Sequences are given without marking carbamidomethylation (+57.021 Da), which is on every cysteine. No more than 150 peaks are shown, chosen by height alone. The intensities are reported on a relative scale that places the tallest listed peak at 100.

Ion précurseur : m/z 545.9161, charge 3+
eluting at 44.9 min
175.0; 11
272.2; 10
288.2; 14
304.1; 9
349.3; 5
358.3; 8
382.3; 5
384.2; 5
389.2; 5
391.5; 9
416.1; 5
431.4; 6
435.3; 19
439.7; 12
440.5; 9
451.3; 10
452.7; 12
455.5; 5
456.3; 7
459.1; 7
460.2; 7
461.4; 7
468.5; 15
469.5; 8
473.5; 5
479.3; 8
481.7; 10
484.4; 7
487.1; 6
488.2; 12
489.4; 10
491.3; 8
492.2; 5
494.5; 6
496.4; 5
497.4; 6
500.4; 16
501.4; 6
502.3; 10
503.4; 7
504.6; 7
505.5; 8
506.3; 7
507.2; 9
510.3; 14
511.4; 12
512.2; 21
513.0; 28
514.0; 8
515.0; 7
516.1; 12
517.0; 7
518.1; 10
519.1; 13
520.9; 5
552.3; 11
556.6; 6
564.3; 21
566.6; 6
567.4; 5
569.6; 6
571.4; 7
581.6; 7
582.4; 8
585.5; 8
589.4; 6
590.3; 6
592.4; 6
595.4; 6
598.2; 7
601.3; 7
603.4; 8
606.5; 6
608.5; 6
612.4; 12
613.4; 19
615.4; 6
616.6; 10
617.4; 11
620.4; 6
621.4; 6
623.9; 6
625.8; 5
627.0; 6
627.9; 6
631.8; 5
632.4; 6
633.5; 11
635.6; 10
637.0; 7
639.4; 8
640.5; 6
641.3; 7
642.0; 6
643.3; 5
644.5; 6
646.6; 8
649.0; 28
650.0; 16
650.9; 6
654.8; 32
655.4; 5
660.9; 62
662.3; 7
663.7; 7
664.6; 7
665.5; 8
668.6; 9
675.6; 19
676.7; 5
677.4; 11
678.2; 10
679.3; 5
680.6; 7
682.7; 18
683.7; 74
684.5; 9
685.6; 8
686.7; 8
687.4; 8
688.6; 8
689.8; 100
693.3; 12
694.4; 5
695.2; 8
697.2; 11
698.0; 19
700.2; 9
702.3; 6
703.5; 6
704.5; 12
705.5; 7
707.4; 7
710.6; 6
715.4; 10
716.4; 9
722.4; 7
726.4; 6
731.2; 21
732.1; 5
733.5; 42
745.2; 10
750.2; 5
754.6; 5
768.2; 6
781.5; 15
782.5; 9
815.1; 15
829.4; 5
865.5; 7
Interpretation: SSPPMLSADDAEYPR [99%]
Formula: C69H106N18O26S
Calculated monoisotopic mass: 1634.7246 Da
Intensity explained: 7%
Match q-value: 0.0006
Neutral mass: 1634.726 Da
Order not shown by the fragments: S1-L6, S7-A8, D9-A11, Y13-R15
Marked peaks: 512.2 = y9^2, 564.3 = y4, 613.4 = b6, 435.3 = y3, 175.0 = b2 or y1, 272.2 = y2 or b3, 865.5 = y7

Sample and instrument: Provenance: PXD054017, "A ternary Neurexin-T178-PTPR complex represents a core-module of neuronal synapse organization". The study covers Mus musculus and Rattus norvegicus. Sample details: material: brain membrane fraction; treatment: control IgG affinity purification; method: Orbitrap Elite, CID top10. The protein sample was treated with trypsin for digestion. Dissociation method: CID. Fragments were measured at unit resolution, so match them within 0.5 m/z.